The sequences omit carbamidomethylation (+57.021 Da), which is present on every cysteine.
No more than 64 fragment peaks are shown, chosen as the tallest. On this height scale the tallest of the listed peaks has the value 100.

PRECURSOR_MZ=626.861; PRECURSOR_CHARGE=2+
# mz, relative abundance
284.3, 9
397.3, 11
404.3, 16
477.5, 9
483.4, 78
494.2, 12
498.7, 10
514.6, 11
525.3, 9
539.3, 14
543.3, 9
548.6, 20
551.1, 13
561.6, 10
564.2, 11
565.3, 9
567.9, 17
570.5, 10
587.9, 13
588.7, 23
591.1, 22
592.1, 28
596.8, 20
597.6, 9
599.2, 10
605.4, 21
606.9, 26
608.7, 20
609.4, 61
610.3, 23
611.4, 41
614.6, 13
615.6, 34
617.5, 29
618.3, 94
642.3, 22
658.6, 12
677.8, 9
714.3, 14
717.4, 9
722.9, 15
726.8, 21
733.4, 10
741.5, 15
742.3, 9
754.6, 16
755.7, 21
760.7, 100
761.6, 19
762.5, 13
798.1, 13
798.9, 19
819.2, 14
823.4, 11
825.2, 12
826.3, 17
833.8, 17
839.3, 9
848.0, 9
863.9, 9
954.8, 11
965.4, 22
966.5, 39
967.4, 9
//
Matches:
  ASEPLIDVPALK (good, 95%)
PTMs: none
Formula: C57H97N13O18
Monoisotopic mass: 1251.7075 Da
Matched intensity: 20%
Source protein: Glucose-6-phosphate isomerase (KP509_11G085000, A0A8T2TXF1)
Organism: Ceratopteris richardii
Measured neutral mass: 1251.707 Da
Annotation:
- y(9)²⁺, 483.4
- b(6), 611.4
- prec-H2O²⁺, 618.3
- y(6), 642.3
- y(7), 755.7

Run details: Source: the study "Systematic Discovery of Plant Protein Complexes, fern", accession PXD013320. Biological source: Ceratopteris richardii. Conditions of this sample: run type: fraction series; material: frond extract; extract: native extract, size exclusion chromatography. Digestion enzyme: trypsin. Run on Orbitrap Fusion. MS2 resolution: low (0.5 m/z tolerance).